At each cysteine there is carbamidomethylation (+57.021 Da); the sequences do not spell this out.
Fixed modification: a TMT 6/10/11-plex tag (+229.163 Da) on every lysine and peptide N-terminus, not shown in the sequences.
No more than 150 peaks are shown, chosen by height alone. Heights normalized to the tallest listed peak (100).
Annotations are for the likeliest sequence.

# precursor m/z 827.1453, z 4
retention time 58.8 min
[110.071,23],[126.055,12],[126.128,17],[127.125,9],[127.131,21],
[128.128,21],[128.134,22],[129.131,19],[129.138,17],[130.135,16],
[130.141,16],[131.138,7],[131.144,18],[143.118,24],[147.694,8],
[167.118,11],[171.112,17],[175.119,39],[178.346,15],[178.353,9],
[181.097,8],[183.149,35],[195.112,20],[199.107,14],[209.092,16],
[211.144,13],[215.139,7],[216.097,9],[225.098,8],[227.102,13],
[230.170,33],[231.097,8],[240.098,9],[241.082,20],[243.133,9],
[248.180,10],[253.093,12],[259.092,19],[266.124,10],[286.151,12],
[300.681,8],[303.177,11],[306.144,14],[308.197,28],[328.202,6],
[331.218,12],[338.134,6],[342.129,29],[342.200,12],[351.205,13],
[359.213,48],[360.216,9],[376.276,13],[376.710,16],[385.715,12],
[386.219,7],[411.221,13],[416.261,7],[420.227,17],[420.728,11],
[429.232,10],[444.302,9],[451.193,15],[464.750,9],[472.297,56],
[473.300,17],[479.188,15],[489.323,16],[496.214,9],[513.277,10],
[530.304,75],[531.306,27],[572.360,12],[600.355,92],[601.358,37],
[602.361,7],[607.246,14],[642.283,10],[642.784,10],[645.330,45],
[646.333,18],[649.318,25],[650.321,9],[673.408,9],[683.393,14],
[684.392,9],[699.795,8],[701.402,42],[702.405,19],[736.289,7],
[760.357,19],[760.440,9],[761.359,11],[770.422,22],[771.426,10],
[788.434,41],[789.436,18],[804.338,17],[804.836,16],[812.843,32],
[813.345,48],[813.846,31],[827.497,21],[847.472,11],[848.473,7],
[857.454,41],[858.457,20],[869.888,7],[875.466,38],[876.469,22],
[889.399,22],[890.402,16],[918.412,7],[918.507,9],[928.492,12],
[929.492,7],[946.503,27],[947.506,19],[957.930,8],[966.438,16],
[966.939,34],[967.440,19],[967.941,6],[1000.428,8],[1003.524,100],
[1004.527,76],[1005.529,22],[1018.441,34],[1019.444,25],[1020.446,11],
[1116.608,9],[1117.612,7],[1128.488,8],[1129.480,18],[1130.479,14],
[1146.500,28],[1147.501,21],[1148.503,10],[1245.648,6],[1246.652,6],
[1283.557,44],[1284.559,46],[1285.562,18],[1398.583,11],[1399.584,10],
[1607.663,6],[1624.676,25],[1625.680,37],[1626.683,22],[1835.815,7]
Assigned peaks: 110.071 -> imm(H), 126.128 -> reporter ion, 127.125 -> reporter ion, 127.131 -> reporter ion, 128.128 -> reporter ion, 128.134 -> reporter ion, 129.131 -> reporter ion, 129.138 -> reporter ion, 130.135 -> reporter ion, 130.141 -> reporter ion, 131.138 -> reporter ion, 131.144 -> reporter ion, 143.118 -> int(GL-CO), 167.118 -> int(PP-CO), 171.112 -> int(GL), 175.119 -> y1, 183.149 -> int(PL-CO), 195.112 -> int(PP), 199.107 -> int(EP-CO), 209.092 -> int(EP-H2O), 211.144 -> int(PL), 215.139 -> int(LE-CO), 216.097 -> int(SAG), 225.098 -> int(DH-CO), 227.102 -> int(EP), 230.170 -> whole tag, 231.097 -> int(EE-CO), 241.082 -> int(EE-H2O), 243.133 -> int(LE), 253.093 -> int(DH), 259.092 -> int(EE), 266.124 -> int(HQ), 286.151 -> y2-NH3, 303.177 -> y2, 308.197 -> int(PPL), 331.218 -> a1, 342.129 -> int(PED), 359.213 -> b1, 360.216 -> b1 M+1, 416.261 -> y3, 444.302 -> a2, 472.297 -> b2, 473.300 -> b2 M+1, 479.188 -> int(PEDH), 513.277 -> y4-NH3, 530.304 -> y4, 531.306 -> y4 M+1, 572.360 -> a3, 600.355 -> b3, 601.358 -> b3 M+1, 602.361 -> b3 M+2, 607.246 -> int(PEDHQ), 642.283 -> y10++, 642.784 -> y10++ M+1, 645.330 -> y5, 646.333 -> y5 M+1, 649.318 -> int(PPLPED), 650.321 -> int(PPLPED) M+1, 673.408 -> a4, 683.393 -> b4-H2O, 684.392 -> b4-H2O M+1, 699.795 -> y11++, 701.402 -> b4, 702.405 -> b4 M+1, 736.289 -> int(PEDHQE), 760.357 -> y6, 760.440 -> a5, 761.359 -> y6 M+1, 770.422 -> b5-H2O, 771.426 -> b5-H2O M+1, 788.434 -> b5, 789.436 -> b5 M+1, 804.338 -> y13-NH3++, 804.836 -> y13-NH3++ M+1, 812.843 -> y13++, 813.345 -> y13++ M+1, 813.846 -> y13++ M+2, 847.472 -> a6, 848.473 -> a6 M+1, 857.454 -> b6-H2O, 858.457 -> b6-H2O M+1, 875.466 -> b6, 876.469 -> b6 M+1, 889.399 -> y7, 890.402 -> y7 M+1, 918.507 -> a7, 928.492 -> b7-H2O, 929.492 -> b7-H2O M+1, 946.503 -> b7, 947.506 -> b7 M+1, 957.930 -> y16-NH3++, 966.438 -> y16++, 966.939 -> y16++ M+1, 967.440 -> y16++ M+2, 967.941 -> y16++ M+3, 1000.428 -> y8-H2O, 1003.524 -> b8, 1004.527 -> b8 M+1, 1005.529 -> b8 M+2, 1018.441 -> y8, 1019.444 -> y8 M+1, 1020.446 -> y8 M+2, 1116.608 -> b9, 1117.612 -> b9 M+1, 1128.488 -> y9-H2O, 1129.480 -> y9-NH3, 1130.479 -> y9-NH3 M+1, 1146.500 -> y9, 1147.501 -> y9 M+1, 1148.503 -> y9 M+2, 1245.648 -> b10, 1246.652 -> b10 M+1, 1283.557 -> y10, 1284.559 -> y10 M+1, 1285.562 -> y10 M+2, 1398.583 -> y11, 1399.584 -> y11 M+1, 1607.663 -> y13-NH3, 1624.676 -> y13, 1625.680 -> y13 M+1, 1626.683 -> y13 M+2
Top candidate: ELQTSSAGLEEPPLPEDHQEEDDNLQR (99%)
PTMs: only the fixed ones | Formula: C135[13C]4H218N37[15N]O55 | Calculated monoisotopic mass: 3304.5534 Da | Bond coverage: 23 of 26 | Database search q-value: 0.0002 | From protein: Evolutionarily conserved signaling intermediate in Toll pathway, mitochondrial (ECSIT, Q9BQ95)

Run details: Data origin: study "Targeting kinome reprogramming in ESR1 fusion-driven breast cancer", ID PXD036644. The study covers Homo sapiens and Mus musculus. Sample details: material: patient-derived xenograft tumor; clinical group: ER-positive breast cancer; fraction: 04. Digestion: trypsin. Spectra were recorded on LTQ Orbitrap using HCD fragmentation.